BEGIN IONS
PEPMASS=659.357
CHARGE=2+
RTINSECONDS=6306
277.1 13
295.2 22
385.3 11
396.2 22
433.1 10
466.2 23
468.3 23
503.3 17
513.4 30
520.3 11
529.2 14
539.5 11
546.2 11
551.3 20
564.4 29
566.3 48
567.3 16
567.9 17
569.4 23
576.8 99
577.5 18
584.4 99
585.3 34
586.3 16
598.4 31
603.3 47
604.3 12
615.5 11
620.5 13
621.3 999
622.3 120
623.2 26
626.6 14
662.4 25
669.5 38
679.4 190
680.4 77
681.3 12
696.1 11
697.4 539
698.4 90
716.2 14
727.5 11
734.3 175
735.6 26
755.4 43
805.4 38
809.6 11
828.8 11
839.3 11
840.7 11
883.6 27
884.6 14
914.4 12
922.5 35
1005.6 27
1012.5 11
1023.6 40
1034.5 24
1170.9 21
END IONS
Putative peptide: VALTQALPQTFE
Posterior probability: 99%
Modifications: none
Elemental formula: C60H96N14O19
Explained intensity: 76%
Bonds covered: 6 of 11
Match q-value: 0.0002
Organism: Schizosaccharomyces pombe
Neutral mass: 1316.699 Da
Order not shown by the fragments: V1-L3, T4-Q5, P8-Q9, F11-E12
Peak labels:
295.2,y2
396.2,y3
513.4,b5
566.3,b6-H2O
584.4,b6
585.3,b6 13C
603.3,y5-H2O
621.3,y5
622.3,y5 13C
669.5,a7
679.4,b7-H2O
697.4,b7
698.4,b7 13C
734.3,y6
805.4,y7
922.5,b9
1005.6,b10-H2O
1023.6,b10
1034.5,y9

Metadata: Source organism: Schizosaccharomyces pombe OY26. The sample: strain: oy26; material: whole cell lysate; extract: in-gel digest with GluC. Proteins were proteolysed with Glu-C. Instrument = LTQ Orbitrap Elite; fragmentation = CID. Low-resolution MS/MS; allow 0.5 m/z on fragment masses.